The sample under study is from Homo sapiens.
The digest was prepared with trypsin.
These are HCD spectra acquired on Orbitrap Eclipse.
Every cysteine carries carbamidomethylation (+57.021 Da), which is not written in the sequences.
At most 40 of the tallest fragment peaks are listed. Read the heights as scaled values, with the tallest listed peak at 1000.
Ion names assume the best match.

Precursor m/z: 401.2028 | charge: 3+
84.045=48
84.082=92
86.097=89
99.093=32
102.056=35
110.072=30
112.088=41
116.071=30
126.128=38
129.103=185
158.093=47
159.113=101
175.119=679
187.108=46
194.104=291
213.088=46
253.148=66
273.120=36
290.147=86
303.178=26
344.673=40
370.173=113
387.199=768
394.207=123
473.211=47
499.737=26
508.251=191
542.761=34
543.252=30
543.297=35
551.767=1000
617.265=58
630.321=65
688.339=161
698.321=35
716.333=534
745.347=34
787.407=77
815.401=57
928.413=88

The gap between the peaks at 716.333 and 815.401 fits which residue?
The difference is 99.068, which corresponds to valine (V), residue mass 99.068.

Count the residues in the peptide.
It has 11 residues.

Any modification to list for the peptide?
None to report.

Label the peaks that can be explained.
y1+ (175.119), y2+ (290.147), y3+ (387.199), y3++ (194.104), y6+ (630.321), y7+ (745.347), y9++ (508.251), y10++ (551.767), b2+ (187.108), b7+ (716.333), b8+ (815.401), y1-NH3+ (158.093), y2-NH3+ (273.120), y3-NH3+ (370.173), y9-NH3++ (499.737), y10-H2O++ (542.761), y10-NH3++ (543.252), b7-H2O+ (698.321), a2+ (159.113), a7+ (688.339), a8+ (787.407), internal PD (213.088), internal SNRD (473.211), immonium R-NH3 (112.088)

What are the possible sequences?
VSNRDSGVPDR
Est. probability: 99%
Other candidates: none

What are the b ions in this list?
b2, b7 and b8.

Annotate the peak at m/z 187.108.
The annotation at m/z 187.108 is b2+, which stands for the first 2 residues (VS), charge 1+.

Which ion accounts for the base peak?
The peak at m/z 551.767 is assigned to y10++, which represents the last 10 residues (SNRDSGVPDR), charge 2+.